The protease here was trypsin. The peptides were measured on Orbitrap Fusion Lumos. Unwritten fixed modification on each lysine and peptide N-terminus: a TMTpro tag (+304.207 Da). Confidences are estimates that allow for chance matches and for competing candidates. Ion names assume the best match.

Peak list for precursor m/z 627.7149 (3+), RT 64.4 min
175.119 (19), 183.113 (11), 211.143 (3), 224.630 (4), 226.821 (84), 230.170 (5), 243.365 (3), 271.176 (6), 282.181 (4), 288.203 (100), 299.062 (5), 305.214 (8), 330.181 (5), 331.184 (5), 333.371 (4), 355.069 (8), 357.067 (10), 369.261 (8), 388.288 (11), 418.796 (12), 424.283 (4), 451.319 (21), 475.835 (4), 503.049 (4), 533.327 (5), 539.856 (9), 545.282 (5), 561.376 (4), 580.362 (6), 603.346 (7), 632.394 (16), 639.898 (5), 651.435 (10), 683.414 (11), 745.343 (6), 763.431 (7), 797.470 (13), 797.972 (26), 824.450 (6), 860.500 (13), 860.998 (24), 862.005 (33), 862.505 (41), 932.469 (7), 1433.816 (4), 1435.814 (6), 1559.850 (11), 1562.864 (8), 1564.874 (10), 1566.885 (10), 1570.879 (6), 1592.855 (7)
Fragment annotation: y1 = 175.119 | y2-NH3 = 271.176 | y2 = 288.203 | tag ion = 305.214 | b1^2+ = 369.261 | b2^2+ = 418.796 | b4^2+ = 539.856 | y5 = 603.346 | b6^2+ = 639.898 | b7^2+ = 683.414 | b9^2+ = 797.470 | y8 = 932.469
Peptide call: KVIEAESLDLR 0.99
Modified residues: only the fixed ones
Calculated mass: 1880.1228 Da
Intensity explained: 31%
Bond coverage: 8 of 10
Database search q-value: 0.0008
Stretches of unproven order: A5-E6, L8-D9